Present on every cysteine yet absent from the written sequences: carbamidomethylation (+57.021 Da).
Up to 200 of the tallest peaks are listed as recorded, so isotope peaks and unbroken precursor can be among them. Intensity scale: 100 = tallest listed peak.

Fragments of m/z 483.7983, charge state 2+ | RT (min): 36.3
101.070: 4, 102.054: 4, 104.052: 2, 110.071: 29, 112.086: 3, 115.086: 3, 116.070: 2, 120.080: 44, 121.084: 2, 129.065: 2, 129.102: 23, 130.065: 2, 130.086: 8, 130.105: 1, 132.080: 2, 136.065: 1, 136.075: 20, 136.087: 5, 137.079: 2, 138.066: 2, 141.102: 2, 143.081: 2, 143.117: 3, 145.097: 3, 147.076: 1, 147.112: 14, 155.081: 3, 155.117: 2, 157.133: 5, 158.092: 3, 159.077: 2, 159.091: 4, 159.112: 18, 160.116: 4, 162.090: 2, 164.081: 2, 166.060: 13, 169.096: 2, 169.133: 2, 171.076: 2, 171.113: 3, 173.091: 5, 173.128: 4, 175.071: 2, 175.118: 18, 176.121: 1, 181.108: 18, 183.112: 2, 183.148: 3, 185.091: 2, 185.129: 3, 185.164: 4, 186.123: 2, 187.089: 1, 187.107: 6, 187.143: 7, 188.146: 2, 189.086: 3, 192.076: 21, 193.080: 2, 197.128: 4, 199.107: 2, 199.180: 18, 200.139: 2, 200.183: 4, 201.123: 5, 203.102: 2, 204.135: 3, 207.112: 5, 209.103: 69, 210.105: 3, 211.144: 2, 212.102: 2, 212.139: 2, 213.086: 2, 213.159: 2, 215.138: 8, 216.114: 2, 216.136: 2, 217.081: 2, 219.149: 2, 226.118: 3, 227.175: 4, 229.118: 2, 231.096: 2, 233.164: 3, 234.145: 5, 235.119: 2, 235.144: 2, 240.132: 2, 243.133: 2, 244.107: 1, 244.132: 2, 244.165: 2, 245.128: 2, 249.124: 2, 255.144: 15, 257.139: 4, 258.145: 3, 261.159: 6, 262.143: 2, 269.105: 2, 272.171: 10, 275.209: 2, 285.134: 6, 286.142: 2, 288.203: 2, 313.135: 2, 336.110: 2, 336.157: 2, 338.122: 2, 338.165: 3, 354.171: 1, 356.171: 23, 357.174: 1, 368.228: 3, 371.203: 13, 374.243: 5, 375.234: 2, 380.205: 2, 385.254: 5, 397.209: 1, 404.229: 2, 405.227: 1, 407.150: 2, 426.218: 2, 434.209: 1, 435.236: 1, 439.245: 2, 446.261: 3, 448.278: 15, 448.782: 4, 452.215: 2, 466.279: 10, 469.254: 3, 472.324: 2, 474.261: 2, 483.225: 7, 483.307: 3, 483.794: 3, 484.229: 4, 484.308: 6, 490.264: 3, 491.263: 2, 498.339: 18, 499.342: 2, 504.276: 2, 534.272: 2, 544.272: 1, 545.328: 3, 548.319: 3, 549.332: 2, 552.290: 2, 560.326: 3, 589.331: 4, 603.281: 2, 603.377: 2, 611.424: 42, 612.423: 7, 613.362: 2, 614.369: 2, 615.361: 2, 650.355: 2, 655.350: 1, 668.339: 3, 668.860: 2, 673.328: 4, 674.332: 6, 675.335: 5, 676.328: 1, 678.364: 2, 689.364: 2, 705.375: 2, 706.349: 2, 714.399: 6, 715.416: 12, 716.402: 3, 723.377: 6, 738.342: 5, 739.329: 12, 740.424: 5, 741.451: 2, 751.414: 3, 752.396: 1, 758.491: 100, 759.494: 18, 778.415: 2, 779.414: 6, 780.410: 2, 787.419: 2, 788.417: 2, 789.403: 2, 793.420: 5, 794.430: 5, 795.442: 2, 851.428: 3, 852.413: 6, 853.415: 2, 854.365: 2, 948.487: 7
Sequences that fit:
1) AHFIILPR, probability 0.99
Formula: C47H75N13O9 | Precursor error: +1.0 ppm | Explained intensity: 47% | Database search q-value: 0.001 | Residues whose order the peaks leave open: none
Annotation: 175.118 y1 +R, 272.171 y2 +P, 385.254 y3 +L, 498.339 y4 +I, 611.424 y5 +I, 758.491 y6 +F, 448.278 y7^2+ +H, 209.103 b2 +AH, 356.171 b3 +F, 469.254 b4 +I, 158.092 y1-NH3, 255.144 y2-NH3, 368.228 y3-NH3, 181.108 a2, 483.794 parent^2+, 183.148 int LP-CO, 199.180 int II-CO, 211.144 int LP, 227.175 int II, 233.164 int FI-CO, 257.139 int HF-CO, 261.159 int FI, 285.134 int HF, 374.243 int FII, 110.071 imm(H), 112.086 imm(R-NH3), 120.080 imm(F), 121.084 imm(F) iso1, 176.121 y1 iso1, 200.183 int II-CO iso1, 210.105 b2 iso1, 357.174 b3 iso1, 448.782 y7^2+ iso1, 499.342 y4 iso1, 612.423 y5 iso1, 759.494 y6 iso1

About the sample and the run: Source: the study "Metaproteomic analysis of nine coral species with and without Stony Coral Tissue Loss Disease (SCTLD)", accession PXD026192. Recorded for this sample: organism: Meandrina meandrites; material: coral nubbin (tissue with skeleton). The protease here was trypsin. MS instrument: Orbitrap Fusion Lumos.